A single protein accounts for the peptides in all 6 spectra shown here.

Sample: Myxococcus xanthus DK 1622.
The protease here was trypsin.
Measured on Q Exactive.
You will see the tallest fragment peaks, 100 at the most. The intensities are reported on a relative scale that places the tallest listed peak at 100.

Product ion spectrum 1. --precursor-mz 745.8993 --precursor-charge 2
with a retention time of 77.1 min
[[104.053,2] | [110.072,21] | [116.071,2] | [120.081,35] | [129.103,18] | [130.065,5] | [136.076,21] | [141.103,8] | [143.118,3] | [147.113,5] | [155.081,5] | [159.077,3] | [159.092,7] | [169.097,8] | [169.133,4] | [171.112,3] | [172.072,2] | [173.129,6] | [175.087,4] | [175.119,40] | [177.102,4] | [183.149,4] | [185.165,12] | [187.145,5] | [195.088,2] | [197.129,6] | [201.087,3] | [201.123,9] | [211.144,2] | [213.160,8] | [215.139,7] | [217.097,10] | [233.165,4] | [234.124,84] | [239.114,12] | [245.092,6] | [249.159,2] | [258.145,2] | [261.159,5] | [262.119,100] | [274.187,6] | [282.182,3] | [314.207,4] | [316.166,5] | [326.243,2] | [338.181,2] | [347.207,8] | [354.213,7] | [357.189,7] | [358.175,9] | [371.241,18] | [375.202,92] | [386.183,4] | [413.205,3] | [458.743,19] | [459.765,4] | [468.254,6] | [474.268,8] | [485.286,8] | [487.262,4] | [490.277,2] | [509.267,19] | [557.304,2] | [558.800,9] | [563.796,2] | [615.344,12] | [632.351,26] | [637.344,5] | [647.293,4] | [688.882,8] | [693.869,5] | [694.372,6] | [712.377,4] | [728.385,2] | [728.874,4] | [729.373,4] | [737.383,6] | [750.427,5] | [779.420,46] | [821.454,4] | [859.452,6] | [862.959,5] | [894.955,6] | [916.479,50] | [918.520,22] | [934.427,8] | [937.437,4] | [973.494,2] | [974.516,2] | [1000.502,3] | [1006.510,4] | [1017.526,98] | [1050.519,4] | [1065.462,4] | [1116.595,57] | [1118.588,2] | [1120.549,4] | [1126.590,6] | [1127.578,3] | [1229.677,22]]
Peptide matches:
1) NFLVTHFFNPVR | 0.99
Identified fragments: 262.119 b2; 1017.526 y8; 375.202 b3; 234.124 a2; 1116.595 y9; 916.479 y7; 779.420 y6; 175.119 y1; 120.081 imm F; 632.351 y5; 1229.677 y10; 110.072 imm H; 458.743 y7++; 509.267 y8++; 371.241 y3; 239.114 int. TH; 185.165 int. LV-CO; 615.344 y10++; 358.175 b3-NH3; 201.123 int. VT; 558.800 y9++; 213.160 int. LV; 485.286 y4; 474.268 b4; 347.207 a3; 688.882 y11++; 354.213 y3-NH3; 357.189 b3-H2O; 197.129 int. PV; 694.372 b6-H2O; 737.383 parent-NH3++; 859.452 b7; 173.129 int. VT-CO; 274.187 y2; 468.254 y4-NH3; 245.092 b2-NH3; 261.159 int. FL; 314.207 int. LVT; 712.377 b6; 233.165 int. FL-CO; 1006.510 b8; 386.183 int. THF; 1120.549 b9; 169.133 int. PV-CO; 1000.502 y8-NH3; 338.181 int. VTH; 557.304 b5-H2O

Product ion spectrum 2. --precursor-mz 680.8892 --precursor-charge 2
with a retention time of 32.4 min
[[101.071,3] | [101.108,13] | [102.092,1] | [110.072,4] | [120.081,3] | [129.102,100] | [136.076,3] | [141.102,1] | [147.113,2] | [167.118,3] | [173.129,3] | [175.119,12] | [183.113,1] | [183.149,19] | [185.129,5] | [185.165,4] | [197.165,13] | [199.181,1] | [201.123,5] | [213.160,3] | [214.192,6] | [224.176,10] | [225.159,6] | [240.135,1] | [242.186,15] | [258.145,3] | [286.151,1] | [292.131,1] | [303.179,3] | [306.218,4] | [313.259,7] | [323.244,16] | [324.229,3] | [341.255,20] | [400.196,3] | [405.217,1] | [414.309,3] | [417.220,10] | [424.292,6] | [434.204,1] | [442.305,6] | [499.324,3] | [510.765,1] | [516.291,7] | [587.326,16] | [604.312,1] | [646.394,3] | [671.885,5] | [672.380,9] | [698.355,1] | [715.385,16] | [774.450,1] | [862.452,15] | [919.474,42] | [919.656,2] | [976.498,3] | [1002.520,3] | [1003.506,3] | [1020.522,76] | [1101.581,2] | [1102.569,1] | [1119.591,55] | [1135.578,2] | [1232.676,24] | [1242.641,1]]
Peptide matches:
1) KLVTGFQAVNQR | 0.99
Identified fragments: 1020.522 y9; 1119.591 y10; 919.474 y8; 1232.676 y11; 341.255 b3; 323.244 b3-H2O; 587.326 y5; 715.385 y6; 862.452 y7; 242.186 b2; 101.108 a1; 175.119 y1; 224.176 b2-H2O; 417.220 y3; 672.380 parent-NH3++; 516.291 y4; 313.259 a3; 424.292 b4-H2O; 225.159 b2-NH3; 214.192 a2; 442.305 b4; 201.123 int. VT; 671.885 parent-H2O++; 185.165 int. LV-CO; 324.229 b3-NH3; 400.196 y3-NH3; 303.179 y2; 101.071 imm Q; 258.145 int. VTG; 1002.520 y9-H2O; 414.309 a4; 173.129 int. VT-CO; 499.324 b5; 120.081 imm F; 646.394 b6; 213.160 int. LV; 1101.581 y10-H2O; 434.204 int. TGFQ; 774.450 b7; 698.355 y6-NH3; 286.151 y2-NH3; 183.113 int. VT-H2O; 240.135 int. VTG-H2O; 1102.569 y10-NH3; 405.217 int. VTGF; 510.765 y9++

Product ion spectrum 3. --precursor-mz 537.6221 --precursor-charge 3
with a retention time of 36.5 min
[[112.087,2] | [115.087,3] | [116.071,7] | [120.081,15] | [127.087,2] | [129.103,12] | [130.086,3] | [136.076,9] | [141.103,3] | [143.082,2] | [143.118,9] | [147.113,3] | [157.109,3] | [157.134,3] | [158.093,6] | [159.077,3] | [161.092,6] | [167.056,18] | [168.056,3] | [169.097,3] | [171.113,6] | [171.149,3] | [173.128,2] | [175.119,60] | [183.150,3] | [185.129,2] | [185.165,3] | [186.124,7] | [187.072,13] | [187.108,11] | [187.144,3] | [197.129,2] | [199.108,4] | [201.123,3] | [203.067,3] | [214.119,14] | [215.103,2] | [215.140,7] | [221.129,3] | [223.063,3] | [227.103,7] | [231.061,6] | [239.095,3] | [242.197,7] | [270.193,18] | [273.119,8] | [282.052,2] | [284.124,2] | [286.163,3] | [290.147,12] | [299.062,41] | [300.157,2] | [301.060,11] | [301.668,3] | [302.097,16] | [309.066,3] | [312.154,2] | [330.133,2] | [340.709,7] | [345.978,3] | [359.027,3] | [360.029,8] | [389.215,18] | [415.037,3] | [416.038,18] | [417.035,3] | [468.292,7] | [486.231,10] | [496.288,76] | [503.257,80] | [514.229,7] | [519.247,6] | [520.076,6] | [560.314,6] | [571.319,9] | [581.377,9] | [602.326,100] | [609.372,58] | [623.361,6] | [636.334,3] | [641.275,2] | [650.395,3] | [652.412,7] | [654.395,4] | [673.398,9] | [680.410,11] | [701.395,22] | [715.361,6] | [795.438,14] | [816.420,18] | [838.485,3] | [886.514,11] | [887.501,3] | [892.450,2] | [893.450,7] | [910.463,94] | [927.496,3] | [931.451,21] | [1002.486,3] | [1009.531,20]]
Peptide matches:
1) RIPEIADDVVNVDR | 0.99
Identified fragments: 602.326 y5; 910.463 b8; 503.257 y4; 496.288 b4; 175.119 y1; 609.372 b5; 701.395 y6; 931.451 y8; 1009.531 b9; 270.193 b2; 389.215 y3; 816.420 y7; 302.097 int. ADD; 795.438 b7; 214.119 int. VN; 187.072 int. AD; 290.147 y2; 680.410 b6; 187.108 int. DV-CO; 486.231 y4-NH3; 581.377 a5; 273.119 y2-NH3; 227.103 int. PE; 340.709 b6++; 186.124 int. VN-CO; 242.197 a2; 468.292 a4; 652.412 a6; 158.093 y1-NH3; 231.061 int. DD; 199.108 int. PE-CO; 159.077 int. AD-CO; 1002.486 y9; 301.668 y5++; 157.109 y1-H2O; 157.134 int. IA-CO; 203.067 int. DD-CO; 112.087 imm R-NH3; 641.275 int. PEIADD; 892.450 b8-H2O; 300.157 int. IAD; 185.129 int. IA; 127.087 b2-NH3++; 215.103 int. DV

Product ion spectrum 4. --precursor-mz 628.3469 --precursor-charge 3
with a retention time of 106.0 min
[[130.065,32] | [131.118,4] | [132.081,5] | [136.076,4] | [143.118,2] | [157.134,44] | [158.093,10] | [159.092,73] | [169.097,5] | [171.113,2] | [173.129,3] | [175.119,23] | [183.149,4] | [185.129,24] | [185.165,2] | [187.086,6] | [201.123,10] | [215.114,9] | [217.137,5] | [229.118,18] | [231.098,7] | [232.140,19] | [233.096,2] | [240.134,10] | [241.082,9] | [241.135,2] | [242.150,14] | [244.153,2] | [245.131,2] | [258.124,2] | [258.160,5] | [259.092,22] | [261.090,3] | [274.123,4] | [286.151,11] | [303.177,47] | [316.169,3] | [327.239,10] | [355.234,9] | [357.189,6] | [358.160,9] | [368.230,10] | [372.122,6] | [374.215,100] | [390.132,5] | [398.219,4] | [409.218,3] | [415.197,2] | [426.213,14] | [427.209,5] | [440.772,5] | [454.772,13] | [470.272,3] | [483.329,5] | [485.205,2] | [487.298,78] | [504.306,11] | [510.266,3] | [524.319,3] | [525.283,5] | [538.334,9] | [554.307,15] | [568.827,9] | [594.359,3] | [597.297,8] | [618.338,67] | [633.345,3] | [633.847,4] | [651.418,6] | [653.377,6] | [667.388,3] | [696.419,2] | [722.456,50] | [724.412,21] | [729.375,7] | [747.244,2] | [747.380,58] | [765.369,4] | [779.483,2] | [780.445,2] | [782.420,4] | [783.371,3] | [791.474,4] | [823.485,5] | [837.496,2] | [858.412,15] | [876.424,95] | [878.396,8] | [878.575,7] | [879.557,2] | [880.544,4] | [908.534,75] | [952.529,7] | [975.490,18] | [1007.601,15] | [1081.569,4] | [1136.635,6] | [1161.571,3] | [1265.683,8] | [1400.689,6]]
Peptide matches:
1) ALGLKPAAWVEEMLAAGR | 0.99
Identified fragments: 374.215 y4; 876.424 y8; 487.298 y5; 908.534 b9; 159.092 imm W; 618.338 y6; 747.380 y7; 722.456 b8; 303.177 y3; 157.134 a2; 185.129 b2; 175.119 y1; 259.092 int. EE; 232.140 y2; 975.490 y9; 229.118 int. VE; 1007.601 b10; 858.412 y8-H2O; 426.213 int. PAAW; 242.150 b3; 454.772 b9++; 286.151 y3-NH3; 504.306 b10++; 158.093 y1-NH3; 240.134 int. PAA; 368.230 int. KPAA; 201.123 int. VE-CO; 327.239 a4; 241.082 int. EE-H2O; 358.160 int. VEE; 568.827 b11++; 355.234 b4; 215.114 y2-NH3; 1265.683 b12; 729.375 y7-H2O; 231.098 int. EE-CO; 1400.689 y13; 372.122 int. EEM-H2O; 1136.635 b11; 357.189 y4-NH3; 651.418 b7; 217.137 int. ML-CO; 169.097 int. PA; 390.132 int. EEM; 483.329 b5; 525.283 int. PAAWV; 880.544 a9; 633.847 b12++ isotope; 782.420 b15-NH3++; 633.345 b12++; 470.272 y5-NH3; 261.090 int. EM; 1161.571 y10; 316.169 int. MLA; 143.118 int. LG-CO; 245.131 int. ML; 244.153 y5++; 415.197 int. WVE; 258.124 int. AW; 233.096 int. EM-CO; 171.113 int. LG

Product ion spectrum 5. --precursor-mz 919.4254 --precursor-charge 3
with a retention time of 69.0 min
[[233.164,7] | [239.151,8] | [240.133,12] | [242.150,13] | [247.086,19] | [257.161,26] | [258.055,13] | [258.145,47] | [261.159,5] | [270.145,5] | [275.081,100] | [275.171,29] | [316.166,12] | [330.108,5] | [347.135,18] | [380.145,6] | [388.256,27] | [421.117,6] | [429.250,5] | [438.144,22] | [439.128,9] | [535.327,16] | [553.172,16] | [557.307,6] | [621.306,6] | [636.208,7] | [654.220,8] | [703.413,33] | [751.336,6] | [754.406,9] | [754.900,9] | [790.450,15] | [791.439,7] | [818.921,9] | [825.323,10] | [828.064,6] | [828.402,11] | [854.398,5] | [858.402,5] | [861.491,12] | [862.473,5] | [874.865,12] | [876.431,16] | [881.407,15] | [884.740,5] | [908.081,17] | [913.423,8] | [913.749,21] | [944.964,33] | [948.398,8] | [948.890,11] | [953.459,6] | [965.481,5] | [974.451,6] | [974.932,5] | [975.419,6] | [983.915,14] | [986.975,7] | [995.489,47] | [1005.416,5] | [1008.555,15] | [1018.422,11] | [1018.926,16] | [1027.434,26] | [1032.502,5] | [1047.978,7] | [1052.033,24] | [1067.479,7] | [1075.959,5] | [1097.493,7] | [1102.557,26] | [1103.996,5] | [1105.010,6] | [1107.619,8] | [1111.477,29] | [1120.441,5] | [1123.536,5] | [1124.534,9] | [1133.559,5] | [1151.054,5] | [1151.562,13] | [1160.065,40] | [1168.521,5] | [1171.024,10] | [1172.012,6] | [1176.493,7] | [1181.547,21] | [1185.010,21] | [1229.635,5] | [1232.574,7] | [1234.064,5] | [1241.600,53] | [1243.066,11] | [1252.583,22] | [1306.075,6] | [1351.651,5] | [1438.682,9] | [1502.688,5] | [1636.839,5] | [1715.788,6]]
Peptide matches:
1) NC(+57.02)YDTLTHDEERDVFASPAFLQK | 0.99
Identified fragments: 275.081 b2; 1241.600 y21++; 258.145 y2-NH3; 995.489 y17++; 1160.065 y20++; 944.964 y16++; 703.413 y6; 1111.477 b19++; 275.171 y2; 388.256 y3; 1102.557 y19++; 257.161 y2-H2O; 1027.434 b17++; 1052.033 y18++; 438.144 b3; 1185.010 b20++; 913.749 parent-NH3+++; 247.086 a2; 535.327 y4; 553.172 b4; 876.431 y15++; 1018.926 b17-NH3++; 790.450 y7; 1008.555 y9; 881.407 y22+++; 983.915 b16++; 258.055 b2-NH3; 242.150 int. LQ; 1151.562 y20-NH3++; 316.166 int. PAF; 861.491 y8; 874.865 b14++; 828.402 y21+++ isotope; 1018.422 b17-H2O++; 825.323 b13++; 818.921 y14++; 439.128 int. C(+57.02)YD; 754.406 y13++; 654.220 b5; 1107.619 y10; 948.398 b15++; 913.423 parent-H2O+++; 233.164 int. FL-CO; 986.975 y17-NH3++; 636.208 b5-H2O; 1176.493 b20-NH3++; 421.117 b3-NH3; 380.145 int. YDT; 557.307 int. PAFLQ; 828.064 y21+++; 261.159 int. FL; 1120.441 b9; 1005.416 b8; 1151.054 y20-H2O++; 1075.959 b18++; 429.250 int. PAFL; 1636.839 y14

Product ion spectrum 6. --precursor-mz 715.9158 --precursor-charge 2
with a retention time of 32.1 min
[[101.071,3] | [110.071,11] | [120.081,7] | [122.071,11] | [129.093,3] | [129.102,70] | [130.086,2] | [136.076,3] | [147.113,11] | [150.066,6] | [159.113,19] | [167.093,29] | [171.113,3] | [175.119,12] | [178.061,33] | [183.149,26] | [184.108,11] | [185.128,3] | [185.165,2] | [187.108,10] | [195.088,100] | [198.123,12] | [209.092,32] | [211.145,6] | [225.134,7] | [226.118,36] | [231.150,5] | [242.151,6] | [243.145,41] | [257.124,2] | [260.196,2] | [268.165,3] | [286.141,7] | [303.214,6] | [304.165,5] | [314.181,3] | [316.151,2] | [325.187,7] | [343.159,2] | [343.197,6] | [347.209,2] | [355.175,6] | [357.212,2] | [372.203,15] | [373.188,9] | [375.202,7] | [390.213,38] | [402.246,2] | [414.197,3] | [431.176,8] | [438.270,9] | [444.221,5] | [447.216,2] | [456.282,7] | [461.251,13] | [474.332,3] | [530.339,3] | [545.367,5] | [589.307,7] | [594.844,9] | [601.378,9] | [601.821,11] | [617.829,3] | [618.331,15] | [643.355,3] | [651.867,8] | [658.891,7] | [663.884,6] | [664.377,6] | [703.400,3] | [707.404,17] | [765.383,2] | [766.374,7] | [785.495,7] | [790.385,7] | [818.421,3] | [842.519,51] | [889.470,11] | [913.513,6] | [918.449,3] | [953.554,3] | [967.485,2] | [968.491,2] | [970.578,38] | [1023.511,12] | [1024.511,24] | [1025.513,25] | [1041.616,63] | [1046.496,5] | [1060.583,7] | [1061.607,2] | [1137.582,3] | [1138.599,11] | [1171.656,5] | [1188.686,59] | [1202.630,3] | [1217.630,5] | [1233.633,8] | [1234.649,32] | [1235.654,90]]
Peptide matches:
1) NKFAQGALANLRK | 0.99
Identified fragments: 129.102 y1-H2O; 1041.616 y10; 1188.686 y11; 842.519 y8; 243.145 b2; 970.578 y9; 390.213 b3; 226.118 b2-NH3; 707.404 parent-NH3++; 372.203 b3-H2O; 461.251 b4; 147.113 y1; 594.844 y11++; 373.188 b3-NH3; 601.378 y5; 658.891 y12++; 120.081 imm F; 589.307 b5; 785.495 y7; 225.134 b2-H2O; 242.151 int. GAL; 303.214 y2; 444.221 b4-NH3; 1171.656 y11-NH3; 530.339 y4; 101.071 imm Q; 953.554 y9-NH3; 347.209 int. KFA; 257.124 int. AQG; 130.086 y1-NH3

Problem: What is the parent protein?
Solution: 3-hydroxyacyl-CoA dehydrogenase (MXAN_5136, Q1D233).

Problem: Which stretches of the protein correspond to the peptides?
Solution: NKFAQGALANLRK (54-66), NFLVTHFFNPVR (150-161), NCYDTLTHDEERDVFASPAFLQK (263-285), RIPEIADDVVNVDR (370-383), ALGLKPAAWVEEMLAAGR (413-430), KLVTGFQAVNQR (554-565).

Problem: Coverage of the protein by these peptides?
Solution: 92 out of 792 residues (12%).